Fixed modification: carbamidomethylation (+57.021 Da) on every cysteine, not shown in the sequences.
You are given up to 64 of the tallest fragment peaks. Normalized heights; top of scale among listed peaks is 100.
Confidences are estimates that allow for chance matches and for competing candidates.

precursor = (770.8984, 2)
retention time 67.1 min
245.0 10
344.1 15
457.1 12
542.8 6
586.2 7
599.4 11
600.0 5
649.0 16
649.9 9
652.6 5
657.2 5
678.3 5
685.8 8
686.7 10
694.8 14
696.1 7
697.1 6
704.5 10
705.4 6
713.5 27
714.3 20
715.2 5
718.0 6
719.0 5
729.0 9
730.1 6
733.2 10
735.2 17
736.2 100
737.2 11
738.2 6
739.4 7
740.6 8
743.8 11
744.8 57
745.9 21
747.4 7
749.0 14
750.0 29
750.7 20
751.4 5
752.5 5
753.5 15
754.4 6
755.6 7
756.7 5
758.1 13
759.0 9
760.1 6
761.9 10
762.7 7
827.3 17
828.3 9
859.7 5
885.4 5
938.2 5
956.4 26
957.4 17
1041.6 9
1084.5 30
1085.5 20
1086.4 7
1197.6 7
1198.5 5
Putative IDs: {"DEVIKELQEFYK": "99%"}
Mods: none
Calculated monoisotopic mass: 1539.7821 Da
Backbone bonds with an ion: 5 of 11
Order not fixed by the main ion series: I4-K5, E6-Q8, E9-K12
Peak labels:
ion	m/z
b2	245.0
b3	344.1
y3 or b4	457.1
y4	586.2
y9 2+	599.4
y10 2+	649.0
y11 2+	713.5
y5 or b6	714.3
prec-H2O 2+	761.9
y6 or b7	827.3
y7	956.4
y7 iso1	957.4
y8 or b9	1084.5
y9	1197.6
y9 iso1	1198.5

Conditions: Proteolysis was carried out with trypsin. Peptides were fragmented with CID. Fragments were measured at unit resolution, so match them within 0.5 m/z.